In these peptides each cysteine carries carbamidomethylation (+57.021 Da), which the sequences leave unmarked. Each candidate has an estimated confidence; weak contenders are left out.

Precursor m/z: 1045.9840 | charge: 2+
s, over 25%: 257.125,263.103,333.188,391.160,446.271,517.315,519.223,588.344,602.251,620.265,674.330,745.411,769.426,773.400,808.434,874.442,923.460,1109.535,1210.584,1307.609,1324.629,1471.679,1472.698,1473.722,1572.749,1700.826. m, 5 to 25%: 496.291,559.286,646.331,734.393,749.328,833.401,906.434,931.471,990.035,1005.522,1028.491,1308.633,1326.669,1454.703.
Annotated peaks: 333.188 is y3 +SAR; 446.271 is y4 +L; 517.315 is y5 +A; 588.344 is y6 +A; 808.434 is y8 +GY; 923.460 is y9 +D; 1109.535 is y10 +W; 1210.584 is y11 +T; 1324.629 is y12 +N; 1471.679 is y13 +F; 1572.749 is y14 +T; 1700.826 is y15 +Q; 263.103 is b2 +DF; 391.160 is b3 +Q; 519.223 is b4 +Q; 620.265 is b5 +T; 734.393 is y7-NH3; 906.434 is y9-NH3; 1307.609 is y12-NH3; 602.251 is b5-H2O; 749.328 is b6-H2O; 257.125 is internal QQ
Possible peptides:
- DFQQTFNTWDGYAALSAR (prob. 99%)
PTMs: none
Monoisotopic mass: 2089.9494 Da
Error: +1.9 ppm
Share of listed intensity explained: 67%
Bonds covered: 13 of 17
Species: Myxococcus xanthus
Precursor neutral mass: 2089.953 Da

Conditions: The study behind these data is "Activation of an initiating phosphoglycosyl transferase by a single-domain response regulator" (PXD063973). The sample originates from Myxococcus xanthus DK 1622. Peptides were produced with trypsin as the protease. Instrument: Orbitrap Exploris 480, HCD.